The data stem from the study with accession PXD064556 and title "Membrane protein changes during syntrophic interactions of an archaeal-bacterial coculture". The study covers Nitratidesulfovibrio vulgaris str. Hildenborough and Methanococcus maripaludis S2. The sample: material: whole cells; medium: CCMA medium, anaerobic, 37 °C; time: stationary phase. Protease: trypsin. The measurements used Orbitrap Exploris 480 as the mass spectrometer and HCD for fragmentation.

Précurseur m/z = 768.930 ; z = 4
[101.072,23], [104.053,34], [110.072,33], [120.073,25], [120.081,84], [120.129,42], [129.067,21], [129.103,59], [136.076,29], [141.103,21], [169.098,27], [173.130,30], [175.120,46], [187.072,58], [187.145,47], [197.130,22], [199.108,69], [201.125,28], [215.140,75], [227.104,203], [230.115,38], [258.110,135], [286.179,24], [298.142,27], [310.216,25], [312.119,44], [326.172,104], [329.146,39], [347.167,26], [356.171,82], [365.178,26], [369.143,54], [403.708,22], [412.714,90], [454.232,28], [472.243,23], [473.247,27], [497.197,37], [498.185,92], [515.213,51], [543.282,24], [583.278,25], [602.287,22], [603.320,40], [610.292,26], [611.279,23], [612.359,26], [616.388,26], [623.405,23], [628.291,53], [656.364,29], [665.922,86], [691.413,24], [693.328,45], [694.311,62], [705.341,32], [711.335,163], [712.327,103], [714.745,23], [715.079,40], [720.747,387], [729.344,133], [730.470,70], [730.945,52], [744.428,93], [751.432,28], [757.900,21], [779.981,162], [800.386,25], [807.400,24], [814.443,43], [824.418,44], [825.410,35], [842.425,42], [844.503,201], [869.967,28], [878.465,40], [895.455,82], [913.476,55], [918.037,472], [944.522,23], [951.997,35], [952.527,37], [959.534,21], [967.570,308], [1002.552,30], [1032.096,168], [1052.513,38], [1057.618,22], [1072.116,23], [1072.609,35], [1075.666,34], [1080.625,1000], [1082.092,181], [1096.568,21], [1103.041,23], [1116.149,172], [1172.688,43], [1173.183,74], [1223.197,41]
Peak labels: 175.120: y1 +R, 623.405: y5, 1075.666: y9, 616.388: y10 2+ +R, 665.922: y11 2+ +V, 779.981: y13 2+ +VE, 844.503: y14 2+ +E, 918.037: y15 2+ +F, 612.359: y15 3+, 967.570: y16 2+ +V, 1032.096: y17 2+ +E, 1080.625: y18 2+ +P, 720.747: y18 3+, 1116.149: y19 2+ +A, 744.428: y19 3+, 1172.688: y20 2+ +L, 1223.197: y21 2+ +T, 258.110: b2 +QE, 329.146: b3 +A, 515.213: b5 +GE, 628.291: b6 +I, 729.344: b7 +T, 842.425: b8 +L, 913.476: b9 +A, 1072.116: y18-NH3 2+, 312.119: b3-NH3, 369.143: b4-NH3, 497.197: b5-H2O, 498.185: b5-NH3, 610.292: b6-H2O, 611.279: b6-NH3, 711.335: b7-H2O, 712.327: b7-NH3, 824.418: b8-H2O, 825.410: b8-NH3, 895.455: b9-H2O, 101.072: a1, 230.115: a2, 129.067: AG internal, 141.103: AP-CO internal, 169.098: AP internal, 187.072: GE internal, 187.145: IT-CO internal, 197.130: IT-H2O internal, 199.108: PE-CO internal, 215.140: IT internal, 227.104: PE internal, 286.179: TLA internal, 298.142: APE internal, 326.172: PEV internal, 602.287: PEVFE internal, 110.072: imm(H), 120.081: imm(F), 1072.609: y18-NH3 2+ isotope, 1173.183: y20 2+ isotope
Putative IDs:
- QEAGEITLAPEVFEVEVRPEILHLVVR, very strong
Mods: none
Molecular formula: C139H226N36O42
Calculated mass: 3071.6655 Da
Bond coverage: 17 of 26
From protein: Large ribosomal subunit protein uL4 (rplD, Q72CH9)
Residues: 12-38
Taxon: Nitratidesulfovibrio vulgaris
Observed mass: 3071.691 Da
Residues whose order the peaks leave open: Q1-E2, G4-E5, V15-E16, P19-L22, H23-V26